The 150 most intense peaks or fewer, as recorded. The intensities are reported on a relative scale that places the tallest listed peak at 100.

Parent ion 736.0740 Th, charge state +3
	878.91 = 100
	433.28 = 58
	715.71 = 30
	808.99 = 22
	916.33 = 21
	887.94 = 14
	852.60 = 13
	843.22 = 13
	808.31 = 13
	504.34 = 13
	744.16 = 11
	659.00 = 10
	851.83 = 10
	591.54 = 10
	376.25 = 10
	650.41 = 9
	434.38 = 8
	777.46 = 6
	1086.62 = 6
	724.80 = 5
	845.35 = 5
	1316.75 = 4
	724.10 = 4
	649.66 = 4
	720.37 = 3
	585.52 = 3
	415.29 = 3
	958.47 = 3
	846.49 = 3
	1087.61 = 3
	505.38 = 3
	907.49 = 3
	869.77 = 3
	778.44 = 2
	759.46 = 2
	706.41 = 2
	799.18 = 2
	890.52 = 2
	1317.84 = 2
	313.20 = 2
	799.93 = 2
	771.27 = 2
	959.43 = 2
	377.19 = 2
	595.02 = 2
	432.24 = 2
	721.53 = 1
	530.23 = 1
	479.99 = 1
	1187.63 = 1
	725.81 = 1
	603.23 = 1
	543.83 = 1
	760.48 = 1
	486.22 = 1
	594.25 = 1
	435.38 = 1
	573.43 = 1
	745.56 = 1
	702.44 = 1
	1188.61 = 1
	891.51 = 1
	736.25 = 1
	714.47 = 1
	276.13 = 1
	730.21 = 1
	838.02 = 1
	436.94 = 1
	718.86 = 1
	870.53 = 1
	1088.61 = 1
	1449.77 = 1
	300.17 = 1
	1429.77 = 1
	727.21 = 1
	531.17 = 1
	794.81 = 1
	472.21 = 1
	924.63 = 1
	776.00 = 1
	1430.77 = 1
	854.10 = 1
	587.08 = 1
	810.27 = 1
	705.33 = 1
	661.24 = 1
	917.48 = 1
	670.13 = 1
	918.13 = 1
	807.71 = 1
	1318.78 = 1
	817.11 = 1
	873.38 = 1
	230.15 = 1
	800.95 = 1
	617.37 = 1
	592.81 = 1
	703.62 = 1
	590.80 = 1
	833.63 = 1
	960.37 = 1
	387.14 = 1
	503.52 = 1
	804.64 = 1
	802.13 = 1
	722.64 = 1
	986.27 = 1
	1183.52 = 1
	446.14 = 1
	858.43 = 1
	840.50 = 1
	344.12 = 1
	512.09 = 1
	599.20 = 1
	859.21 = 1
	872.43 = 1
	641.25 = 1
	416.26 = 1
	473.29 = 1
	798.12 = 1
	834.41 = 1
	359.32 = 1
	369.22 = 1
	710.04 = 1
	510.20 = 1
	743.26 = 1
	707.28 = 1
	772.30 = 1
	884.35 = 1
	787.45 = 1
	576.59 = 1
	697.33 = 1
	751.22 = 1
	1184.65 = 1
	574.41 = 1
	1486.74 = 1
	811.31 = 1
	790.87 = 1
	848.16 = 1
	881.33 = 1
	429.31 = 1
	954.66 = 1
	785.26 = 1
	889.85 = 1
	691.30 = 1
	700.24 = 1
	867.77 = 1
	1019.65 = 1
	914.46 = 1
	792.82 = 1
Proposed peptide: (tmt)-EIMEILQTELGESAGK(tmt)
Confidence: 0.99
Molecular formula: C90[13C]8H166N20[15N]2O32S | Theoretical neutral mass: 2205.1968 Da | Error: +1.5 ppm | Protein match: GRIP and coiled-coil domain-containing protein 2 (GCC2, Q8IWJ2) | Species: Homo sapiens | Precursor neutral mass: 2205.200 Da | Order taken from the database: E1-I5, T8-E9
Explained peaks: 376.25 is y1, 433.28 is y2, 504.34 is y3, 591.54 is y4, 720.37 is y5, 777.46 is y6, 845.35 is b5, 958.47 is b6, 1086.62 is b7, 1316.75 is b9, 659.00 is b9(2+), 715.71 is b10(2+), 744.16 is b11(2+), 808.31 is b12(2+), 851.83 is b13(2+), 887.94 is b14(2+), 415.29 is y2-18, 759.46 is y6-18, 706.41 is b10-18(2+), 843.22 is b13-18(2+), 878.91 is b14-18(2+) or b14-17(2+), 916.33 is b15(2+) or y15-17(2+), 377.19 is y1 13C, 416.26 is y2-18 13C, 434.38 is y2 13C, 505.38 is y3 13C, 721.53 is y5 13C, 760.48 is y6-18 13C, 778.44 is y6 13C, 846.49 is b5 13C, 959.43 is b6 13C, 1087.61 is b7 13C, 1317.84 is b9 13C

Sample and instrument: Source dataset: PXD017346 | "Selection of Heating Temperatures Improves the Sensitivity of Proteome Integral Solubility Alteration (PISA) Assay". Taxon: Homo sapiens. Recorded for this sample: material: cell line lysate. For digestion, trypsin was used. Mass spectrometer: Orbitrap Fusion. Fragmentation method: CID. Fragment masses are of low resolution, good to about 0.5 m/z.